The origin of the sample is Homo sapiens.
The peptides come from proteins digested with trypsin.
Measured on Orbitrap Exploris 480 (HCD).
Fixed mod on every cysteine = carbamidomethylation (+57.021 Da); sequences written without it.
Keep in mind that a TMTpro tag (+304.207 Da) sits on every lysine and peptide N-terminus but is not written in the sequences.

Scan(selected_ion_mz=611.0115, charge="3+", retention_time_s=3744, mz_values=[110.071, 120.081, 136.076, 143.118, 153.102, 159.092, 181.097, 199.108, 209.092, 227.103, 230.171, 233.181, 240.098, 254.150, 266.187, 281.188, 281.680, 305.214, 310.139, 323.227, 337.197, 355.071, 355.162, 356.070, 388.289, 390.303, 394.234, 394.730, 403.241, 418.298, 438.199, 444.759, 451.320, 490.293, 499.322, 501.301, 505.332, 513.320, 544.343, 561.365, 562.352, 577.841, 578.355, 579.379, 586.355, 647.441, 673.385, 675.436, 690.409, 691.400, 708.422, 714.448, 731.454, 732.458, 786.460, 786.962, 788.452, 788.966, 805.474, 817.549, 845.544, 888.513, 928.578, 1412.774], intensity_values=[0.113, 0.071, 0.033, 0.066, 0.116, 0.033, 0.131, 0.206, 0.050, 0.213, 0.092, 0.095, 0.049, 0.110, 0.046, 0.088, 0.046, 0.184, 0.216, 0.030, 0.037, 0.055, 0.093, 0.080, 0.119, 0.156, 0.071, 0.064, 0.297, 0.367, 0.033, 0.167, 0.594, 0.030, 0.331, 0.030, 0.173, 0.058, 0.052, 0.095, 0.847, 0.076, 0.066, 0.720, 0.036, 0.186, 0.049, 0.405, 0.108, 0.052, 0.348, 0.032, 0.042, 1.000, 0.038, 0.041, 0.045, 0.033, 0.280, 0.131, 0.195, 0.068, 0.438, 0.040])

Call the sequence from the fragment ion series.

The precursor at m/z 611.0115, charge 3+, has a neutral mass of 1830.013 Da.

y ions in order from the C-terminus, measured from water plus a proton (19.018):
y1 451.320: +432.302 = K(+304.21)
y2 579.379: +128.059 = Q
y3 708.422: +129.043 = E
y4 805.474: +97.052 = P
Last y ion to whole peptide (MH+): 1025.55 = a stretch that the mass alone does not identify

b series (read from the N-terminus; start 1.007, a proton):
b1 418.298: +417.291 = L/I with the terminal +304.21
b2 505.332: +87.034 = S
b3 562.352: +57.020 = G
b4 675.436: +113.084 = L/I
b5 732.458: +57.022 = G
b6 845.544: +113.086 = L/I

Across the two ladders, b 845.544 to the complement of y 805.474: 181.01 = T(+79.97)

This spectrum was matched to ISGLGLT(+79.97)PEQK, which has a computed mass of 1830.015 Da. The steps do not tell L from I, so the letters chosen there are not shown by the ladders.

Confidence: 0.99
Interpreted peaks: 199.11 (int(PE-CO)), 209.09 (int(PE-H2O)), 227.10 (int(PE)), 281.68 (y2-NH3++), 305.21 (tag ion), 355.16 (int(PEQ)), 390.30 (a1), 394.23 (y4-H2O++), 394.73 (y4-NH3++), 403.24 (y4++), 418.30 (b1), 444.76 (y5-H3PO4++), 451.32 (y1), 501.30 (y6-H3PO4++), 505.33 (b2), 544.34 (b3-H2O), 561.37 (y2-H2O), 562.35 (b3), 578.36 (prec-H3PO4+++), 579.38 (y2), 586.36 (y8-H3PO4++), 647.44 (a4), 675.44 (b4), 690.41 (y3-H2O), 691.40 (y3-NH3), 708.42 (y3), 714.45 (b5-H2O), 732.46 (b5), 788.45 (y4-NH3), 805.47 (y4), 817.55 (a6), 845.54 (b6), 888.51 (y5-H3PO4), 928.58 (b7-H3PO4)